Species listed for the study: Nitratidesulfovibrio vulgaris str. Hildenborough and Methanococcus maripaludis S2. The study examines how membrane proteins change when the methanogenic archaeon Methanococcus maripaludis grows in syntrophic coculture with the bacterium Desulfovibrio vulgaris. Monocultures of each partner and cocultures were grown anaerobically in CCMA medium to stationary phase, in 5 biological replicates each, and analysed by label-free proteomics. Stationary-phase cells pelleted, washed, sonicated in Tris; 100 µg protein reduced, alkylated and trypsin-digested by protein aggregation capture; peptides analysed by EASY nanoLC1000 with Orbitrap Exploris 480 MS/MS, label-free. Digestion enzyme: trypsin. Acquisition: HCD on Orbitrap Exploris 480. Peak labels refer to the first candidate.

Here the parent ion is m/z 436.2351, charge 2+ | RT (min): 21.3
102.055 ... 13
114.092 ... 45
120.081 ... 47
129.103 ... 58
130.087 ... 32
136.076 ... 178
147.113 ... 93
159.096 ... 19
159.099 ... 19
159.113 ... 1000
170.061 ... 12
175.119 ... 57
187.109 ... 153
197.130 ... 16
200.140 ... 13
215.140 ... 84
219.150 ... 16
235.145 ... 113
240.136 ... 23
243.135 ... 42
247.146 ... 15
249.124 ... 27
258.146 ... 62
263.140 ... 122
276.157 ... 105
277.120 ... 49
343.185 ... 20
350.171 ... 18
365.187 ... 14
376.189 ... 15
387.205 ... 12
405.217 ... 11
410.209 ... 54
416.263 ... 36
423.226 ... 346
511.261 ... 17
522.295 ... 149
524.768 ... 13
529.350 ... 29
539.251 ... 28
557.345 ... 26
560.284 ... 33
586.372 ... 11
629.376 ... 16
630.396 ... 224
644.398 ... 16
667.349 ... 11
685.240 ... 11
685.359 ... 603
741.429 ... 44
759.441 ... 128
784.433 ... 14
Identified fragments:
m/z 147.113: y1 +K
m/z 276.157: y2 +E
m/z 423.226: y3 +F
m/z 522.295: y4 +V
m/z 685.359: y5 +Y
m/z 343.185: y5^2
m/z 784.433: y6 +V
m/z 187.109: b2 +SV
m/z 350.171: b3 +Y
m/z 129.103: y1-H2O
m/z 130.087: y1-NH3
m/z 258.146: y2-H2O
m/z 405.217: y3-H2O
m/z 667.349: y5-H2O
m/z 159.113: a2
m/z 219.150: int VF-CO
m/z 235.145: int VY-CO
m/z 247.146: int VF
m/z 249.124: int FE-CO
m/z 263.140: int VY
m/z 277.120: int FE
m/z 376.189: int VFE
m/z 410.209: int YVF
m/z 539.251: int YVFE
m/z 102.055: immonium E
m/z 120.081: immonium F
m/z 136.076: immonium Y
Suggested sequence: SVYVFEK [secure]
Formula: C42H62N8O12
Precursor error: +7.9 ppm
Intensity explained: 78%
Bond coverage: 6 of 6
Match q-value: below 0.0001
From protein: A-type ATP synthase subunit C (atpC, Q6LYE9)
Location: 325-331
Protein's organism: Methanococcus maripaludis
Observed mass: 870.456 Da